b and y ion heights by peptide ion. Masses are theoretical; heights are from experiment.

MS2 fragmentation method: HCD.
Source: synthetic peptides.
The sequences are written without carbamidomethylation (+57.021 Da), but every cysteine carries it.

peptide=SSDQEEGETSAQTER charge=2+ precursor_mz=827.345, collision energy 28
(304.162,14) <y2>
(405.209,28) <y3>
(418.157,17) <b4>
(533.268,21) <y4>
(547.199,48) <b5>
(676.242,23) <b6>
(691.337,45) <y6>
(792.385,68) <y7>
(862.306,12) <b8>
(921.427,24) <y8>
(978.449,100) <y9>
(1107.491,85) <y10>
(1236.534,59) <y11>

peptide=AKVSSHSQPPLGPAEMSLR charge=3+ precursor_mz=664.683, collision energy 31
(175.119,8) <y1>
(200.139,9) <b2>
(288.203,1) <y2>
(299.208,3) <b3>
(375.235,4) <y3>
(402.208,21) <y7^2>
(413.214,9) <b8^2>
(430.718,6) <y8^2>
(461.741,23) <b9^2>
(487.260,1) <y9^2>
(506.276,14) <y4>
(510.267,9) <b10^2>
(535.787,12) <y10^2>
(566.809,8) <b11^2>
(584.313,100) <y11^2>
(595.320,6) <b12^2>
(610.331,6) <b6>
(635.318,15) <y5>
(648.342,1) <y12^2>
(697.363,4) <b7>
(706.355,15) <y6>
(803.408,37) <y7>
(825.421,34) <b8>
(847.420,3) <y16^2>
(860.429,57) <y8>
(896.954,7) <y17^2>
(973.514,17) <y9>
(1070.566,23) <y10>
(1132.611,4) <b11>
(1167.619,18) <y11>
(1189.632,6) <b12>

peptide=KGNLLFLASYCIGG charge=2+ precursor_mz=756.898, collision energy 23
(133.061,5) <y2>
(186.124,1) <b2>
(246.145,44) <y3>
(300.167,2) <b3>
(393.747,1) <b7^2>
(406.175,27) <y4>
(413.251,9) <b4>
(429.266,4) <b8^2>
(472.782,7) <b9^2>
(526.335,29) <b5>
(554.313,7) <b10^2>
(569.239,6) <y5>
(634.329,37) <b11^2>
(656.271,8) <y6>
(673.403,35) <b6>
(690.871,10) <b12^2>
(719.382,5) <b13^2>
(727.308,13) <y7>
(786.487,43) <b7>
(840.392,10) <y8>
(857.524,58) <b8>
(944.556,30) <b9>
(987.460,7) <y9>
(1100.544,1) <y10>
(1107.620,45) <b10>
(1267.650,100) <b11>
(1380.734,5) <b12>

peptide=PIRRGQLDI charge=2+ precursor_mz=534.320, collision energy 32
(132.102,4) <y1>
(247.129,5) <y2>
(354.717,2) <b6^2>
(411.259,6) <b7^2>
(468.772,100) <b8^2>

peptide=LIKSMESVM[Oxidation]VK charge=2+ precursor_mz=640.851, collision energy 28
(147.113,8) <y1>
(227.175,10) <b2>
(246.181,5) <y2>
(355.270,2) <b3>
(393.217,3) <y3>
(442.302,6) <b4>
(527.767,100) <y9^2>
(579.317,9) <y5>
(584.309,14) <y10^2>
(708.360,10) <y6>
(839.400,15) <y7>
(888.486,2) <b8>
(926.432,55) <y8>
(1054.527,30) <y9>

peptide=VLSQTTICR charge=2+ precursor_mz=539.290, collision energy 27
(175.119,3) <y1>
(213.160,33) <b2>
(300.192,5) <b3>
(335.150,6) <y2>
(389.697,3) <y6^2>
(428.250,1) <b4>
(433.213,9) <y7^2>
(448.234,6) <y3>
(489.755,6) <y8^2>
(529.298,1) <b5>
(549.281,16) <y4>
(650.329,35) <y5>
(778.388,14) <y6>
(865.420,100) <y7>
(978.504,7) <y8>

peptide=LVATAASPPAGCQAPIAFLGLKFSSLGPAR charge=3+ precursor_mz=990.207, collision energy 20
(175.119,1) <y1>
(213.160,3) <b2>
(284.197,2) <b3>
(385.245,3) <b4>
(400.230,1) <y4>
(456.282,7) <b5>
(513.314,1) <y5>
(527.319,11) <b6>
(614.351,21) <b7>
(711.404,2) <b8>
(834.447,2) <y8>
(837.490,1) <y16^2>
(879.493,1) <b10>
(937.038,1) <y18^2>
(1017.054,1) <y19^2>
(1045.564,3) <y20^2>
(1129.609,9) <y22^2>
(1178.136,100) <y23^2>
(1221.652,28) <y24^2>
(1224.604,1) <b13>
(1257.170,17) <y25^2>
(1292.689,4) <y26^2>
(1313.707,1) <b27^2>
(1343.213,2) <y27^2>
(1378.731,1) <y28^2>
(1673.974,1) <y16>

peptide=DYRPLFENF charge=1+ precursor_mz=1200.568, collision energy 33
(279.098,3) <b2>
(280.129,2) <y2>
(435.199,21) <b3>
(766.377,16) <y6>
(792.404,2) <b6>
(921.446,15) <b7>
(922.478,3) <y7>
(1035.489,5) <b8>
(1085.542,100) <y8>

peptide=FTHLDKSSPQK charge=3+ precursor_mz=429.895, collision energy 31
(147.113,59) <y1>
(249.123,24) <b2>
(372.224,73) <y3>
(386.182,31) <b3>
(451.751,15) <y8^2>
(459.256,24) <y4>
(520.280,100) <y9^2>
(546.288,49) <y5>
(570.804,94) <y10^2>
(902.494,22) <y8>

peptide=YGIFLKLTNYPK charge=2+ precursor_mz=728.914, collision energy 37
(147.113,20) <y1>
(221.092,39) <b2>
(244.166,100) <y2>
(334.176,43) <b3>
(407.229,16) <y3>
(432.253,8) <y7^2>
(481.245,14) <b4>
(488.795,4) <y8^2>
(521.272,9) <y4>
(562.329,8) <y9^2>
(594.329,5) <b5>
(618.871,2) <y10^2>
(622.320,23) <y5>
(647.382,3) <y11^2>
(722.424,3) <b6>
(735.404,31) <y6>
(835.508,6) <b7>
(863.499,40) <y7>
(936.555,3) <b8>
(976.583,20) <y8>
(1050.598,6) <b9>
(1123.651,16) <y9>
(1213.662,2) <b10>
(1236.735,1) <y10>

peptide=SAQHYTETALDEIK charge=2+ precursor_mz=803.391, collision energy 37
(147.113,100) <y1>
(159.076,26) <b2>
(260.197,67) <y2>
(287.135,15) <b3>
(389.239,25) <y3>
(409.177,2) <b7^2>
(424.194,89) <b4>
(459.701,8) <b8^2>
(495.220,16) <b9^2>
(504.266,37) <y4>
(587.257,57) <b5>
(609.275,3) <b11^2>
(617.350,25) <y5>
(660.328,16) <y11^2>
(688.388,10) <y6>
(789.435,20) <y7>
(817.348,26) <b7>
(918.395,20) <b8>
(989.432,30) <b9>
(1019.526,44) <y9>
(1102.516,8) <b10>
(1182.589,35) <y10>
(1217.543,22) <b11>
(1319.648,11) <y11>
(1346.586,12) <b12>

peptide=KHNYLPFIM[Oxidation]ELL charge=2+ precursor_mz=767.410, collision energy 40
(132.102,28) <y1>
(245.186,36) <y2>
(266.161,60) <b2>
(377.206,23) <b6^2>
(380.204,23) <b3>
(450.740,62) <b7^2>
(507.282,29) <b8^2>
(521.264,6) <y4>
(543.267,25) <b4>
(580.800,10) <b9^2>
(645.321,7) <b10^2>
(656.352,100) <b5>
(753.404,8) <b6>
(878.469,3) <y7>
(900.473,98) <b7>
(1013.557,38) <b8>
(1160.592,5) <b9>
(1289.635,4) <b10>

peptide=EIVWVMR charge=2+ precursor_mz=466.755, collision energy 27
(175.119,8) <y1>
(243.134,22) <b2>
(296.157,9) <y4^2>
(306.159,22) <y2>
(342.202,3) <b3>
(345.691,11) <y5^2>
(402.233,1) <y6^2>
(405.228,57) <y3>
(528.282,1) <b4>
(591.307,100) <y4>
(627.350,1) <b5>
(690.376,71) <y5>
(803.460,1) <y6>

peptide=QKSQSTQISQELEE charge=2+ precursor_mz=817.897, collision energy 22
(148.060,7) <y1>
(257.161,5) <b2>
(277.103,30) <y2>
(344.193,5) <b3>
(390.187,25) <y3>
(472.251,9) <b4>
(519.230,16) <y4>
(558.786,3) <b10^2>
(559.283,11) <b5>
(623.307,32) <b11^2>
(647.288,9) <y5>
(660.331,8) <b6>
(679.849,39) <b12^2>
(734.320,43) <y6>
(744.370,100) <b13^2>
(753.868,2) <y13^2>
(788.390,15) <b7>
(847.404,16) <y7>
(901.474,45) <b8>
(975.463,11) <y8>
(988.506,9) <b9>
(1076.511,6) <y9>
(1116.564,11) <b10>
(1163.543,6) <y10>
(1245.607,18) <b11>
(1358.691,16) <b12>
(1378.633,6) <y12>